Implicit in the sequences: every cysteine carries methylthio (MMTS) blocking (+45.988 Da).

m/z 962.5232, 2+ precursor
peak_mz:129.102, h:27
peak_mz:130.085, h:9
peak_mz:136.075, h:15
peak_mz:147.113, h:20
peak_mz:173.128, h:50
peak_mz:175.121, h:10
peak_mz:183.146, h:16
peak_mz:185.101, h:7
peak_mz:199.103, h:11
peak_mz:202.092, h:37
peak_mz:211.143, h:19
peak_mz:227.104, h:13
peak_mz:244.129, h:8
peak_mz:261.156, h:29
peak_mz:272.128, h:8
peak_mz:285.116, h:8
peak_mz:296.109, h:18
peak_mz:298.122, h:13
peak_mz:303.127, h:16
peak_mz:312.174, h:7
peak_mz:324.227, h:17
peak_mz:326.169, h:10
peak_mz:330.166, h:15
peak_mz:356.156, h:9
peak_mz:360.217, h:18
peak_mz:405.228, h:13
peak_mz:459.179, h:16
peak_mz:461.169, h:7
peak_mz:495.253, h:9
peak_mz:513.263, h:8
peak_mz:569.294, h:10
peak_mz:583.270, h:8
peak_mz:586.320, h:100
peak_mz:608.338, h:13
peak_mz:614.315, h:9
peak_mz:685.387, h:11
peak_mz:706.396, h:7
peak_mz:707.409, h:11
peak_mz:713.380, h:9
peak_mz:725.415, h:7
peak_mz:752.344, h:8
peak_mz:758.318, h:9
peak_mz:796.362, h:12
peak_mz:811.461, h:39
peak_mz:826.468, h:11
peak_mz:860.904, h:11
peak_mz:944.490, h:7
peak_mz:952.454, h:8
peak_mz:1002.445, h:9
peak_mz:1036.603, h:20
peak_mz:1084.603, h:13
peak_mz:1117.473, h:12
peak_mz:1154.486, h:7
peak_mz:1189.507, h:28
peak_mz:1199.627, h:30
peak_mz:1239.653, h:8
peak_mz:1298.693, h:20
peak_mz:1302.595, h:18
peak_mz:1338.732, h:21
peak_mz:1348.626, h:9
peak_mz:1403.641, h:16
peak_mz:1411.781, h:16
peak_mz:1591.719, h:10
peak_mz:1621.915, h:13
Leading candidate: SNTPILVDGKDVVPEVNK
Assignment confidence: 0.99
Modified residues: none; Molecular formula: C84H142N22O29; Calculated monoisotopic mass: 1923.0313 Da; Intensity explained: 51%; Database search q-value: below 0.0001; Precursor neutral mass: 1923.032 Da; Order not fixed by the main ion series: S1-T3, P4-I5, G9-V12, P14-V16
Fragment assignments:
peak_mz:129.102, h:27, ion:y1-H2O
peak_mz:130.085, h:9, ion:y1-NH3
peak_mz:136.075, h:15, ion:?
peak_mz:147.113, h:20, ion:y1
peak_mz:173.128, h:50, ion:?
peak_mz:175.121, h:10, ion:?
peak_mz:183.146, h:16, ion:?
peak_mz:185.101, h:7, ion:?
peak_mz:199.103, h:11, ion:?
peak_mz:202.092, h:37, ion:?
peak_mz:211.143, h:19, ion:internal-PI
peak_mz:227.104, h:13, ion:internal-PE
peak_mz:244.129, h:8, ion:y2-NH3
peak_mz:261.156, h:29, ion:y2
peak_mz:272.128, h:8, ion:?
peak_mz:285.116, h:8, ion:b3-H2O
peak_mz:296.109, h:18, ion:?
peak_mz:298.122, h:13, ion:?
peak_mz:303.127, h:16, ion:b3
peak_mz:312.174, h:7, ion:?
peak_mz:324.227, h:17, ion:internal-PIL
peak_mz:326.169, h:10, ion:internal-VPE
peak_mz:330.166, h:15, ion:?
peak_mz:356.156, h:9, ion:?
peak_mz:360.217, h:18, ion:?
peak_mz:405.228, h:13, ion:?
peak_mz:459.179, h:16, ion:?
peak_mz:461.169, h:7, ion:?
peak_mz:495.253, h:9, ion:b5-H2O
peak_mz:513.263, h:8, ion:b5
peak_mz:569.294, h:10, ion:y5-NH3
peak_mz:583.270, h:8, ion:?
peak_mz:586.320, h:100, ion:y5
peak_mz:608.338, h:13, ion:b6-H2O
peak_mz:614.315, h:9, ion:?
peak_mz:685.387, h:11, ion:y6
peak_mz:706.396, h:7, ion:y13(2+)
peak_mz:707.409, h:11, ion:b7-H2O
peak_mz:713.380, h:9, ion:?
peak_mz:725.415, h:7, ion:b7
peak_mz:752.344, h:8, ion:?
peak_mz:758.318, h:9, ion:?
peak_mz:796.362, h:12, ion:?
peak_mz:811.461, h:39, ion:y15(2+)
peak_mz:826.468, h:11, ion:?
peak_mz:860.904, h:11, ion:?
peak_mz:944.490, h:7, ion:?
peak_mz:952.454, h:8, ion:?
peak_mz:1002.445, h:9, ion:?
peak_mz:1036.603, h:20, ion:?
peak_mz:1084.603, h:13, ion:y10
peak_mz:1117.473, h:12, ion:?
peak_mz:1154.486, h:7, ion:?
peak_mz:1189.507, h:28, ion:?
peak_mz:1199.627, h:30, ion:y11
peak_mz:1239.653, h:8, ion:b12
peak_mz:1298.693, h:20, ion:y12
peak_mz:1302.595, h:18, ion:?
peak_mz:1338.732, h:21, ion:b13
peak_mz:1348.626, h:9, ion:?
peak_mz:1403.641, h:16, ion:?
peak_mz:1411.781, h:16, ion:y13
peak_mz:1591.719, h:10, ion:?
peak_mz:1621.915, h:13, ion:y15

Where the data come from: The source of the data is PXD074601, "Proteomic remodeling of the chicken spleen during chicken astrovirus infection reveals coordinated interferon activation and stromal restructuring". Sample species: Gallus gallus. Experimental condition: strain: specific-pathogen-free White Leghorn; material: spleen; time: 4 days post-infection. Protein cleavage by trypsin. The data come from Q Exactive.